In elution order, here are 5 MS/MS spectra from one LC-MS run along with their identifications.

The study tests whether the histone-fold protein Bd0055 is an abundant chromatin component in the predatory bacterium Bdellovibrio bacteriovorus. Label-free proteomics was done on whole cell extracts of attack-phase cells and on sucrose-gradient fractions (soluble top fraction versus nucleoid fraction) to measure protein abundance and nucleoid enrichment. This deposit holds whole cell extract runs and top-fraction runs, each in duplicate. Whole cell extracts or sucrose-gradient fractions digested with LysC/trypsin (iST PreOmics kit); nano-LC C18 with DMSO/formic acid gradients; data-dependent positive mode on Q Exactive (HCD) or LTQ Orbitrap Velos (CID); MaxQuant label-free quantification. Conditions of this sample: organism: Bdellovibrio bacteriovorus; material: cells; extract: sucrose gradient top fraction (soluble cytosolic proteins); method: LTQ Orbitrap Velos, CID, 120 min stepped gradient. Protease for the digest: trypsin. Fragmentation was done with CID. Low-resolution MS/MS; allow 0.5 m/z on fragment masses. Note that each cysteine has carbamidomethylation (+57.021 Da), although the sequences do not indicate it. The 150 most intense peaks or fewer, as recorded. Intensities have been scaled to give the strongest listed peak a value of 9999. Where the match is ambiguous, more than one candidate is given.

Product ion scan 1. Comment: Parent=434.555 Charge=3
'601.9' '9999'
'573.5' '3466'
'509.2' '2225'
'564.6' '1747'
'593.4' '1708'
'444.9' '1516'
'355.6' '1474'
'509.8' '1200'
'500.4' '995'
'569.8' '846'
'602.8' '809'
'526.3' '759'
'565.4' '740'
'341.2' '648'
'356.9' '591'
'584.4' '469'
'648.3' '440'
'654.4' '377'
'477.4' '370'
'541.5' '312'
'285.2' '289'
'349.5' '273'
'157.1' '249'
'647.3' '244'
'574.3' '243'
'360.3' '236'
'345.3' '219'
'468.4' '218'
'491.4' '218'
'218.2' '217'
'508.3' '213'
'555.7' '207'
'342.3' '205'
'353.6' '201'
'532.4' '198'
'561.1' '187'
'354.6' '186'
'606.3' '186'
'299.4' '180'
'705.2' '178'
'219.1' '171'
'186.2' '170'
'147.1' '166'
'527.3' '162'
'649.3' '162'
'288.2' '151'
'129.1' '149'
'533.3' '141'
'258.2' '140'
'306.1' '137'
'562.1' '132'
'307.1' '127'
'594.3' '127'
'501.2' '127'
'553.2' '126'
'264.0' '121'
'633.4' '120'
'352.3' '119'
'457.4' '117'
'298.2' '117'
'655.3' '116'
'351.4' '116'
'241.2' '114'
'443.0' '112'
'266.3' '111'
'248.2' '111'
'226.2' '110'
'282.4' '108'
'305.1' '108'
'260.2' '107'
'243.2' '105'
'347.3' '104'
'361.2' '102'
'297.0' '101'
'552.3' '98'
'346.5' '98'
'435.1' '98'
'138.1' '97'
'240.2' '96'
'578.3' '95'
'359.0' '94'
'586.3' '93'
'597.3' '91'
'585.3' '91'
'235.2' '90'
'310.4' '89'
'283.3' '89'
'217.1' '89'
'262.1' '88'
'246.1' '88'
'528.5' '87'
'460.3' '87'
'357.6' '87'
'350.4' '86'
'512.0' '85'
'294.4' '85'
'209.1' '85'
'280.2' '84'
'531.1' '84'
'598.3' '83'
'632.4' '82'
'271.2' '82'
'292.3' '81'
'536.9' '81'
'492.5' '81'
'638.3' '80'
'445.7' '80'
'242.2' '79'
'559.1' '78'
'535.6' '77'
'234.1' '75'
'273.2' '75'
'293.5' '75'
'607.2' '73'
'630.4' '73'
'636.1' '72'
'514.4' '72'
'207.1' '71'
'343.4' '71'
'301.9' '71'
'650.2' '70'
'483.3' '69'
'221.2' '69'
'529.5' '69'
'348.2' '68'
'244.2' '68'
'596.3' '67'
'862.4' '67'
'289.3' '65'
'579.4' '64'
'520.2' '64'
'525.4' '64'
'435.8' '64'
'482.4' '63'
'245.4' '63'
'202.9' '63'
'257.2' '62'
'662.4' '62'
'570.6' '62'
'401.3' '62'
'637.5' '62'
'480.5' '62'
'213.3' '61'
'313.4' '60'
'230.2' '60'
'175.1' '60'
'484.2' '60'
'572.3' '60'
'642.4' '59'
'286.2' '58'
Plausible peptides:
1. VGQESM[Oxidation]GAGKPPK | confident
Monoisotopic mass: 1300.6445 Da
Cleavages seen: 7 of 12
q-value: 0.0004
Organism: Bdellovibrio bacteriovorus
Order not shown by the fragments: S5-M6, G7-A8, G9-K10, P11-K13
Explained peaks: y12++ 601.9, y11++ 573.5, y10++ 509.2, y11-H2O++ or y11-NH3++ 564.6, y9++ 444.9, y10-H2O++ 500.4, y5+ 526.3, y3+ 341.2, b6+ 648.3, y7+ 654.4, b3+ 285.2, b2+ 157.1, y5-H2O+ 508.3, y5+ isotope 527.3, b6+ isotope 649.3, y7+ isotope 655.3

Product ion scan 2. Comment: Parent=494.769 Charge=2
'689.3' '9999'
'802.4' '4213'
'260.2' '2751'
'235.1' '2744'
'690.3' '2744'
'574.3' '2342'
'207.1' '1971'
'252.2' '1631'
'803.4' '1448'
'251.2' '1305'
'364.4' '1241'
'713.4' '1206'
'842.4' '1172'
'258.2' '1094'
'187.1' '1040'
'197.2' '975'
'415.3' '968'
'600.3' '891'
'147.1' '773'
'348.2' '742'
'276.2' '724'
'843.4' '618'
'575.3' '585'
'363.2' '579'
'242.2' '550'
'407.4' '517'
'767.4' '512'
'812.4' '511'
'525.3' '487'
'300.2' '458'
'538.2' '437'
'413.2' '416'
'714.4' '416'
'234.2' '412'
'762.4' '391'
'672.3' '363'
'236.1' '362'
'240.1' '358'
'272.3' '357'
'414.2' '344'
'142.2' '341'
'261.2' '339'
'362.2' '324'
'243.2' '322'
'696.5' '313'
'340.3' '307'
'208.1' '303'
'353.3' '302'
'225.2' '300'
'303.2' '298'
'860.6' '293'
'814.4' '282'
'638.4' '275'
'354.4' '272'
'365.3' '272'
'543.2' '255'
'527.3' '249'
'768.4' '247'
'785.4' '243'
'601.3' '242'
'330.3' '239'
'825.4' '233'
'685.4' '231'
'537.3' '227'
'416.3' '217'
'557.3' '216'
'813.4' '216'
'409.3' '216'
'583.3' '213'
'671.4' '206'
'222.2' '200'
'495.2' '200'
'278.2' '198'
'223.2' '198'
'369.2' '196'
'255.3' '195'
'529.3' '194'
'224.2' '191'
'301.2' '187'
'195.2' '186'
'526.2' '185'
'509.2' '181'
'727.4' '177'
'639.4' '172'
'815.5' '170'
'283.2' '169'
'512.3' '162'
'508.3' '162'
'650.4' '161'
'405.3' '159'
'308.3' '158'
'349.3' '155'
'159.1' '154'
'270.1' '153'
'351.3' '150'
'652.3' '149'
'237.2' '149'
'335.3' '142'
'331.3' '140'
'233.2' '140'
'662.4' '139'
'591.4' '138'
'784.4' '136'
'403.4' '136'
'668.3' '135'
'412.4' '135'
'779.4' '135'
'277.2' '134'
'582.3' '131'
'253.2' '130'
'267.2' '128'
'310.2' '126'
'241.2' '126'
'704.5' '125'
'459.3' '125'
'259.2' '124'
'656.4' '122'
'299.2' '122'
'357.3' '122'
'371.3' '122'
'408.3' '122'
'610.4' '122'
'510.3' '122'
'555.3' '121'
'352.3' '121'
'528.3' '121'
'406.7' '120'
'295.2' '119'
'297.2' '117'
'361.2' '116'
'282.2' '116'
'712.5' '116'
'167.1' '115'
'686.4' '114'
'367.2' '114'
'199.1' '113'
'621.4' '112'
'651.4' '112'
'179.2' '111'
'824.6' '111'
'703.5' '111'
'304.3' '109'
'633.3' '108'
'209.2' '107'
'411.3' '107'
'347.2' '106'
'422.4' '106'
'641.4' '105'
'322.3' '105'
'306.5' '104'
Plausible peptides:
1. WLNWLEK | confident
Monoisotopic mass: 987.5178 Da
Cleavages seen: 5 of 6
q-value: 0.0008
Order not shown by the fragments: N3-W4
Explained peaks: y5+ 689.3, y6+ 802.4, y5+ isotope 690.3, y6+ isotope 803.4, b5+ 713.4, b6+ 842.4, y2-H2O+ 258.2, b4+ 600.3, y1+ 147.1, y2+ 276.2, b6+ isotope 843.4, b2+ 300.2, b5+ isotope 714.4, y5-NH3+ 672.3, a6+ 814.4, y6-NH3+ 785.4, b4+ isotope 601.3, b6-NH3+ 825.4, a5+ 685.4, y4-H2O+ 557.3, b4-NH3+ 583.3, y5-H2O+ 671.4

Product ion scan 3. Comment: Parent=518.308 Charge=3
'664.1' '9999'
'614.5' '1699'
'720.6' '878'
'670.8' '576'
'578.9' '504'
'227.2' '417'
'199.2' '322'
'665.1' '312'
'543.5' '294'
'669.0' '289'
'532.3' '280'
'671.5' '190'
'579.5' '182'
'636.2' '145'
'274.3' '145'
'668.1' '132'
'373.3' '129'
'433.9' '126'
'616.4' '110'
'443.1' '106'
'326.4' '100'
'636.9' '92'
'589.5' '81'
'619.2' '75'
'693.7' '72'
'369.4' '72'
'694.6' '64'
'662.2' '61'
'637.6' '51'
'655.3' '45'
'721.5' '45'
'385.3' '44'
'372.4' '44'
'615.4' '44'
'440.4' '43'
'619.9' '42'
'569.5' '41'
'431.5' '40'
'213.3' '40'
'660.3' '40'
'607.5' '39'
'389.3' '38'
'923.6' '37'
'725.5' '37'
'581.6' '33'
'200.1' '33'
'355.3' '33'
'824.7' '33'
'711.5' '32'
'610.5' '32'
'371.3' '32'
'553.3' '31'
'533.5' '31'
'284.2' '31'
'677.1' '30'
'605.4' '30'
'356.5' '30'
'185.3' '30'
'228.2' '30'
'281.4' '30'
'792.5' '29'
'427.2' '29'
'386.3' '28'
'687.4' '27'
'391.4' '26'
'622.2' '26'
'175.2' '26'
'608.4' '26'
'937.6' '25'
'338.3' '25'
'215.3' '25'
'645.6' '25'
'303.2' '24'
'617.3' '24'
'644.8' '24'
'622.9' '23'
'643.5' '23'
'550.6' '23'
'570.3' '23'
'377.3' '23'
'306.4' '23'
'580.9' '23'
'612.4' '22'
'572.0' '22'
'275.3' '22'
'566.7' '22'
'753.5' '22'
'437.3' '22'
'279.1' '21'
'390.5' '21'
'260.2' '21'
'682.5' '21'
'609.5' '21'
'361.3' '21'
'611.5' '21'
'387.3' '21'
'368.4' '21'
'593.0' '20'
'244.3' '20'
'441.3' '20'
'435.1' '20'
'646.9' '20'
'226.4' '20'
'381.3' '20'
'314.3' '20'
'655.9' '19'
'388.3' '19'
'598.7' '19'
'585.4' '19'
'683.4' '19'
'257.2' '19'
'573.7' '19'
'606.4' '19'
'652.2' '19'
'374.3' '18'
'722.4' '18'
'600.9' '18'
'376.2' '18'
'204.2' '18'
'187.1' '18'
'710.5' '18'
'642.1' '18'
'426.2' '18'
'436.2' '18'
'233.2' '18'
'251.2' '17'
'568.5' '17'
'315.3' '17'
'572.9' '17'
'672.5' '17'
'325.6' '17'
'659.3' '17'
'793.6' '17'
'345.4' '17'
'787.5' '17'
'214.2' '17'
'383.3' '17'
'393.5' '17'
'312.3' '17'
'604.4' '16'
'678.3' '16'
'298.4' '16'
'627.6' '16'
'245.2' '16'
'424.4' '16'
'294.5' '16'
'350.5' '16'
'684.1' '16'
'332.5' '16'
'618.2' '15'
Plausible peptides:
1. ILVAAIERAPDLSGK | confident
Monoisotopic mass: 1551.8984 Da
Cleavages seen: 5 of 14
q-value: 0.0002
Organism: Bdellovibrio bacteriovorus
Order not shown by the fragments: I6-K15
Explained peaks: y13++ 664.1, y12++ 614.5, y14++ 720.6, y11++ 578.9, b2+ 227.2, y10++ 543.5

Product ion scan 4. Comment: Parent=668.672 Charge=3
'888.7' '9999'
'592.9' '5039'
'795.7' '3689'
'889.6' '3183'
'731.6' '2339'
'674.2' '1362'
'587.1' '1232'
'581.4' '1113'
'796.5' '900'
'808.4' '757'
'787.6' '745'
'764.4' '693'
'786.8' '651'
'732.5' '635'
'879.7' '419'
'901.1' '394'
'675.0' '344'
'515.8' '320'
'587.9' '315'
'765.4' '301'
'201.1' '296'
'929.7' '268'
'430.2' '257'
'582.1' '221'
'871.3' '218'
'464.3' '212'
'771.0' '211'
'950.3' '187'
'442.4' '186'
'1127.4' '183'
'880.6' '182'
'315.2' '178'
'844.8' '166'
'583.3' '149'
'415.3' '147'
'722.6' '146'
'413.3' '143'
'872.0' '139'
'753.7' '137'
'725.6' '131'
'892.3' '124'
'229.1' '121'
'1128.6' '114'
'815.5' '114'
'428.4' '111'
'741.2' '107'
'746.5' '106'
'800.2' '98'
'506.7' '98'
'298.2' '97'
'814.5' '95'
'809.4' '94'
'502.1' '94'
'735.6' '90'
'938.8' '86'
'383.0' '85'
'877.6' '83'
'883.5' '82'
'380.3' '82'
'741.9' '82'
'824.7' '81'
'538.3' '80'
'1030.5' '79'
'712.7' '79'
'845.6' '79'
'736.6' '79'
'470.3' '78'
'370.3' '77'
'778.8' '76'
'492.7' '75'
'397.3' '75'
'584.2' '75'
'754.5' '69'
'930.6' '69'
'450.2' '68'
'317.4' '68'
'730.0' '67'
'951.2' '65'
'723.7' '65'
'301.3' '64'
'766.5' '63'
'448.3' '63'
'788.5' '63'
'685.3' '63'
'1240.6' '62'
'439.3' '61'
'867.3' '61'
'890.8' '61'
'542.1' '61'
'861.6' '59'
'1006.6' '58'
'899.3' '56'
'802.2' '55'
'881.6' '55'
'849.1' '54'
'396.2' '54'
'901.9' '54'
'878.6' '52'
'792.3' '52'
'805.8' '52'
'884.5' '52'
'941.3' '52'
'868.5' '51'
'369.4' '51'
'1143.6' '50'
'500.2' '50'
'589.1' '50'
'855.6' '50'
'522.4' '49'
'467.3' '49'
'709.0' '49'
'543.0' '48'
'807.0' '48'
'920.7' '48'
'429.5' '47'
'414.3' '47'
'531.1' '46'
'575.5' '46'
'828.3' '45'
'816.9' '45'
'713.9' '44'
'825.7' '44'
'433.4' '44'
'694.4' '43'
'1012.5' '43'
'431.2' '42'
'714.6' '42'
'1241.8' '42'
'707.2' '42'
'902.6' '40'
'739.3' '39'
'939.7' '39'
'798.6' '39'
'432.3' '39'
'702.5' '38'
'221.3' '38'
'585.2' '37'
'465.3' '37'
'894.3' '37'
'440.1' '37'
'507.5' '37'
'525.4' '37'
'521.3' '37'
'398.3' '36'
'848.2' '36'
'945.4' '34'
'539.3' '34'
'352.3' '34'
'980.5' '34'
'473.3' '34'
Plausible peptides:
1. DIWQDPSREIYHFIGK | confident
Monoisotopic mass: 2002.9901 Da
Cleavages seen: 9 of 15
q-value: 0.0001
Organism: Bdellovibrio bacteriovorus
Order not shown by the fragments: D1-I2, P6-S7, R8-I10, Y11-H12, F13-I14
Explained peaks: y14++ 888.7, y14+++ 592.9, y13++ 795.7, y12++ 731.6, y11++ 674.2, y14-NH3+++ or y14-H2O+++ 587.1, y9++ 581.4, y6+ 764.4, b14++ 901.1, y6+ isotope 765.4, a2+ 201.1, b15++ 929.7, y4+ 464.3, b12++ 771.0, y4+ isotope 465.3

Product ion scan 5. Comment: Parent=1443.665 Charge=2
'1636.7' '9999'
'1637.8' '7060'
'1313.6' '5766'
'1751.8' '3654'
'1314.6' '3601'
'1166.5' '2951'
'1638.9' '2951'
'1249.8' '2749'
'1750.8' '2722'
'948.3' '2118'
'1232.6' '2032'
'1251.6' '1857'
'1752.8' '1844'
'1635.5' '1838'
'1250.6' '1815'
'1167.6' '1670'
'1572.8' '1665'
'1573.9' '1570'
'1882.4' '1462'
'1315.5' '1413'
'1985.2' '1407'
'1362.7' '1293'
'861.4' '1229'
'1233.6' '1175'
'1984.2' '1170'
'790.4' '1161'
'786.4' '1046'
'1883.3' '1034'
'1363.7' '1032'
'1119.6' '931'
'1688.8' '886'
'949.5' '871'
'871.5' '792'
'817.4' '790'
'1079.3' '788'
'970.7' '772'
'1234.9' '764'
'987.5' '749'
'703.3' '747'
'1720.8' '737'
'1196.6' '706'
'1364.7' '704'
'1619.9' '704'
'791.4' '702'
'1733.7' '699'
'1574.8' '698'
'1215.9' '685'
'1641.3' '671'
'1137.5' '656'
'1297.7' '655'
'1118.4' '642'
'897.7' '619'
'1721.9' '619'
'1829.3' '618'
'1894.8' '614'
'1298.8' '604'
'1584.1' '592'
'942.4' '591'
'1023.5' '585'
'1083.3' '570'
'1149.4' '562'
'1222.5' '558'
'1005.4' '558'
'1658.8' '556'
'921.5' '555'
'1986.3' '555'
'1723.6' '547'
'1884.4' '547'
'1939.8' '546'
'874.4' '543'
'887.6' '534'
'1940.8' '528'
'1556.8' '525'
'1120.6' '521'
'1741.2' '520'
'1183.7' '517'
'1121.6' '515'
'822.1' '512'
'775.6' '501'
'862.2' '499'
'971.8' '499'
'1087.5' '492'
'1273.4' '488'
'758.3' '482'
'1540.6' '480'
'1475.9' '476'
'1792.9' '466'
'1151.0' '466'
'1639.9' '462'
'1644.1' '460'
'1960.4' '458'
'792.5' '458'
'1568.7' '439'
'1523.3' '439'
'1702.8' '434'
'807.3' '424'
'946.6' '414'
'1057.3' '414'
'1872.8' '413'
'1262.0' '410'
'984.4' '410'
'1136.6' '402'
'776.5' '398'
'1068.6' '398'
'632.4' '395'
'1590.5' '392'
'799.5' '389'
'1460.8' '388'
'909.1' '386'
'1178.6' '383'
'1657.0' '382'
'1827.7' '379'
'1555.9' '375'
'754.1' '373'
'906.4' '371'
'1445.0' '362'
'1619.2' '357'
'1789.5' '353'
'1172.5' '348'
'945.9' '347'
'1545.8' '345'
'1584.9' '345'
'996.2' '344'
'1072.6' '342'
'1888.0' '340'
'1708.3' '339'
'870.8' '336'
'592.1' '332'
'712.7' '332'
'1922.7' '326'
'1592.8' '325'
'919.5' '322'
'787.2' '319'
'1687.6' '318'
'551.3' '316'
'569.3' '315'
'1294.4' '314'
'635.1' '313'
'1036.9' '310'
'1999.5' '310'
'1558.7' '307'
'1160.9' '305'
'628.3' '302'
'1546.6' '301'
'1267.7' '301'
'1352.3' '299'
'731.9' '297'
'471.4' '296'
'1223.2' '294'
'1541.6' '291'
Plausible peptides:
1. IGISQEFETMNPLIM[Oxidation]SMSASAYMYR | probable
Monoisotopic mass: 2885.3108 Da
Cleavages seen: 12 of 24
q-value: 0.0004
Organism: Bdellovibrio bacteriovorus
Order not shown by the fragments: I1-E6, F7-T9, P12-L13, S16-M17, Y22-R25
Explained peaks: y14+ 1636.7, y14+ isotope 1637.8, y11+ 1313.6, y15+ isotope 1751.8, y11+ isotope 1314.6, y10+ 1166.5, y15+ 1750.8, y8+ 948.3, b11-H2O+ 1232.6, b11+ 1250.6, y10+ isotope 1167.6, y7+ 861.4, y6+ 790.4, b10-NH3+ 1119.6, y8+ isotope 949.5, b9-H2O+ 987.5, y5+ 703.3, b15+ 1720.8, y6+ isotope 791.4, y15-NH3+ 1733.7, b15+ isotope 1721.9, y10-NH3+ 1149.4, a11+ 1222.5, b9+ 1005.4, b14-NH3+ 1556.8, b10-NH3+ isotope 1120.6, y7+ isotope 862.2, b15-H2O+ 1702.8, b10+ 1136.6, y4+ 632.4, b13+ 1460.8, b14-H2O+ 1555.9, b6+ 628.3